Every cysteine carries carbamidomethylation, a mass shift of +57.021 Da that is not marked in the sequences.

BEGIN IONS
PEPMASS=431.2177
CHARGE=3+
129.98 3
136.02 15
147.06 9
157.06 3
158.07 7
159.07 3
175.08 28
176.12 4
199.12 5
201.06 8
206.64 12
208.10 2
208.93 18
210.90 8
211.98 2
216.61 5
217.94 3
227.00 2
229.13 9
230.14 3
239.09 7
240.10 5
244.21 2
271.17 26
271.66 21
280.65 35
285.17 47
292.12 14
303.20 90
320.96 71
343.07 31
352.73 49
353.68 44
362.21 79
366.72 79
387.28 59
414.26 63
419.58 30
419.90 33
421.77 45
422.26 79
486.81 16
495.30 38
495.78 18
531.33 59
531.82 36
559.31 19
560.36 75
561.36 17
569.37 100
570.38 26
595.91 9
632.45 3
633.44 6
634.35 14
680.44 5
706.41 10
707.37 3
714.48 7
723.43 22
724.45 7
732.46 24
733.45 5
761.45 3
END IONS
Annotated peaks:
y1: 175.08
y2: 303.20
y4: 560.36
y5: 723.43
y5++: 362.21
b5: 569.37
b5++: 285.17
b6: 732.46
b6++: 366.72
b8++: 495.30
b9++: 559.31
y5-NH3: 706.41
b6-H2O: 714.48
immonium Y: 136.02
y4 iso1: 561.36
b5 iso1: 570.38
y5-NH3 iso1: 707.37
y5 iso1: 724.45
b6 iso1: 733.45
Rank 1: VRSPEYQEQR, 0.99
Modifications: none; Formula: C54H86N18O19; Source protein: RNA polymerase sigma factor RpoD (rpoD, A0A1E7YWU9); Order not fixed by the main ion series: V1-E5, Q7-E8

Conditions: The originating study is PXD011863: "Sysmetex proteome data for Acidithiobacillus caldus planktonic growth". The specimen is from Acidithiobacillus caldus. The sample was digested using trypsin. The experiment used LTQ Orbitrap Elite as its mass spectrometer. Fragment m/z values are accurate only to about 0.5.